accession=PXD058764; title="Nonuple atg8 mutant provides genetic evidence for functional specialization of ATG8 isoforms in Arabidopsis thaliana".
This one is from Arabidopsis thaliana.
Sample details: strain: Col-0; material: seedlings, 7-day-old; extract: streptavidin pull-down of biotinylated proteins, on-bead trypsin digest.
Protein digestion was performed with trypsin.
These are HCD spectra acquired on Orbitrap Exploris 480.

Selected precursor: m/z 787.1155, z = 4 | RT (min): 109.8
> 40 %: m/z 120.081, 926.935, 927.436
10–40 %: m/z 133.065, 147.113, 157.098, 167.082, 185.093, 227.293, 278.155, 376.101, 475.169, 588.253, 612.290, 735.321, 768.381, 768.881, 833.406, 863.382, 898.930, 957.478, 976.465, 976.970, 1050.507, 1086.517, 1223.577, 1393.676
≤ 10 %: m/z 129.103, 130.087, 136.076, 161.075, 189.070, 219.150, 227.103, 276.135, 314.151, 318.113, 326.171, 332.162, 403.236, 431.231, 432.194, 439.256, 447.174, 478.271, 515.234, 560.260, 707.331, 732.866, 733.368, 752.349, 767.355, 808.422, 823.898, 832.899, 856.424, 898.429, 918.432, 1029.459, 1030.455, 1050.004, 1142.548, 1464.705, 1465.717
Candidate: C[Methylthio]PEVLFQPSFVGMEAAGIHETTYNSIMK
Match confidence: 0.99
Could also be: -
Bonds covered: 20 of 27
Peak labels: 120.081: immonium F, 927.436: y17 2+ isotope, 926.935: y17 2+, 863.382: b7, 588.253: b5, 735.321: b6, 278.155: y2, 976.970: y18 2+ isotope, 1223.577: y10, 475.169: b4, 167.082: internal-PS-H2O, 376.101: b3, 612.290: y10 2+, 147.113: y1, 768.881: y14 2+ isotope, 1086.517: y9, 157.098: internal-VG, 976.465: y18 2+, 185.093: internal-PS, 768.381: y14 2+, 1393.676: y12, 833.406: y15 2+ isotope, 898.930: y16 2+ isotope, 957.478: y8, 1050.507: y19 2+ isotope, 326.171: internal-PEV, 332.162: internal-PSF, 129.103: y1-H2O, 161.075: internal-GM-CO, 276.135: internal-FQ, 314.151: internal-PSF-H2O, 227.103: internal-PE, 733.368: y13 2+ isotope, 832.899: y15 2+, 136.076: immonium Y, 560.260: a5, 439.256: internal-PEVL, 898.429: y16 2+, 130.087: y1-NH3, 1029.459: b9-H2O, 189.070: internal-GM, 732.866: y13 2+, 431.231: internal-PSFV, 447.174: a4, 478.271: y4, 318.113: internal-GME, 856.424: y7, 823.898: y15-H2O 2+, 1050.004: y19 2+, 1465.717: y13 isotope, 707.331: a6, 1464.705: y13